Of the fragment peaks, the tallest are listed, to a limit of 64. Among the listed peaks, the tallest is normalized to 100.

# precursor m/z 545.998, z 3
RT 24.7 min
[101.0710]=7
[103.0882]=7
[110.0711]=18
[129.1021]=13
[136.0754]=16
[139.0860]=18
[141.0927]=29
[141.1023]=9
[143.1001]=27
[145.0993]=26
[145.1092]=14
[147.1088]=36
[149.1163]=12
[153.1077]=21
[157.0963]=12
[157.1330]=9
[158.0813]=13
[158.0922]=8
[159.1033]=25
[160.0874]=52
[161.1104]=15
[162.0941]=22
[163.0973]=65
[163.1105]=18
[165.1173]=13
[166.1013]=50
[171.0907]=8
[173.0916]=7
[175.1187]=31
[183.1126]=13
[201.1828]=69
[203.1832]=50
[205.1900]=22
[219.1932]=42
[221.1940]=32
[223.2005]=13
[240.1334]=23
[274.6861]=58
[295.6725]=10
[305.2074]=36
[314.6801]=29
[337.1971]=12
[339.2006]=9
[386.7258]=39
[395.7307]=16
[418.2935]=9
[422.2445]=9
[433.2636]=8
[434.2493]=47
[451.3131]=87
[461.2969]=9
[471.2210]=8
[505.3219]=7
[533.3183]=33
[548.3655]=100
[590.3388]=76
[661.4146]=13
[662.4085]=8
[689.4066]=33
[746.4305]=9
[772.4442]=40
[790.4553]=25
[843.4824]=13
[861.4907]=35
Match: [iTRAQ8plex]-EVGVTALNPK[iTRAQ8plex]
Estimated confidence: secure
Alternatives: n/a
Modified residues: an iTRAQ 8-plex tag on the N-terminus and an iTRAQ 8-plex tag on K10
Molecular formula: C59[13C]14H126N18[15N]2O21
Calculated monoisotopic mass: 1634.9817 Da
Bonds covered: 9 of 9
From protein: phosphoribulokinase (prk, B0JPU3)
Residues: 55-64
Organism: Microcystis aeruginosa
Measured neutral mass: 1634.972 Da
Residues the ladder does not order: none
Labelled peaks: 274.6861 -> y2^2, 305.2074 -> cleaved tag, 434.2493 -> b1, 451.3131 -> y1, 505.3219 -> a2, 533.3183 -> b2, 548.3655 -> y2, 590.3388 -> b3, 661.4146 -> a4, 662.4085 -> y3, 689.4066 -> b4, 772.4442 -> b5-18, 790.4553 -> b5, 843.4824 -> b6-18, 861.4907 -> b6

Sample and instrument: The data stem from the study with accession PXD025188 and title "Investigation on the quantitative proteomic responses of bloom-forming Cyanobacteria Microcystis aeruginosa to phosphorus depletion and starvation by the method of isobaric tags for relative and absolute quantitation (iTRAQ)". The origin of the sample is Microcystis aeruginosa. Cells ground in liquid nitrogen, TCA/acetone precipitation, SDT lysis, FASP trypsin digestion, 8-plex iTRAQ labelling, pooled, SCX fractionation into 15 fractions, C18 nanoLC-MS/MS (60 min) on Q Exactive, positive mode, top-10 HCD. Conditions of this sample: strain: FACHB-905; material: cells; medium: BG-11 with varied phosphorus; time: 7 days; mixed conditions: phosphorus 5.4 mg/L (2 replicates), 0.054 mg/L (3 replicates), 0 mg/L (3 replicates); fraction: SCX fraction 10. Proteins were digested with trypsin. Spectra were recorded on Q Exactive HF using HCD fragmentation.